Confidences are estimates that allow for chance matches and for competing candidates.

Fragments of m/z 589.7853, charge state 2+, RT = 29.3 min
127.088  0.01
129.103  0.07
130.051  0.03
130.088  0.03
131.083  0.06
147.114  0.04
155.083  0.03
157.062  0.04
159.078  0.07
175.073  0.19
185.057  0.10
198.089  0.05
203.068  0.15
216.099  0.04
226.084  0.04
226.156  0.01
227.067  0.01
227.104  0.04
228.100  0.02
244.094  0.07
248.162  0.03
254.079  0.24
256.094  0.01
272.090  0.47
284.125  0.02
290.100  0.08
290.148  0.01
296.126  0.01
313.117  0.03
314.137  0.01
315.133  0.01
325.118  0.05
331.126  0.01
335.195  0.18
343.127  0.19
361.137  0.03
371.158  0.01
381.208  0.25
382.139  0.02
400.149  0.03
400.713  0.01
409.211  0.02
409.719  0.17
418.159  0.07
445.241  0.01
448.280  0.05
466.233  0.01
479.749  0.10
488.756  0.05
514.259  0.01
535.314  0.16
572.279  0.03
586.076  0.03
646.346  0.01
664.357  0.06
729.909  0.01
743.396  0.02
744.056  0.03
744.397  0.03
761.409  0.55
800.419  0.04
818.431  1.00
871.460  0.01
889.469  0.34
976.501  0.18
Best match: DSSAGPESISTK
Posterior probability: 99%
Molecular formula: C47H79N13O22 | Monoisotopic mass: 1177.5463 Da | Cleavages seen: 10 of 11 | Precursor neutral mass: 1177.556 Da | Order taken from the database: D1-S2
Fragment annotation: y1 (147.114) | y2 (248.162) | y3 (335.195) | y4 (448.280) | y5 (535.314) | y6 (664.357) | y7 (761.409) | y7(2+) (381.208) | y8 (818.431) | y8(2+) (409.719) | y9 (889.469) | y9(2+) (445.241) | y10 (976.501) | y10(2+) (488.756) | b2 (203.068) | b3 (290.100) | b4 (361.137) | b5 (418.159) | y1-H2O (129.103) | y1-NH3 (130.088) | y6-H2O (646.346) | y7-H2O (743.396) | y8-H2O (800.419) | y8-H2O(2+) (400.713) | y9-H2O (871.460) | y10-H2O(2+) (479.749) | b2-H2O (185.057) | b3-H2O (272.090) | b4-H2O (343.127) | b5-H2O (400.149) | a2 (175.073) | int. GP-CO (127.088) | int. SA-CO (131.083) | int. GP (155.083) | int. SA (159.078) | int. SAG-H2O (198.089) | int. SAG (216.099) | int. PE (227.104) | int. GPE (284.125) | int. PES-H2O (296.126) | int. PES (314.137) | int. GPES (371.158)

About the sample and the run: The sample is from Homo sapiens. Digestion protease: trypsin. Precursor fragmentation: HCD.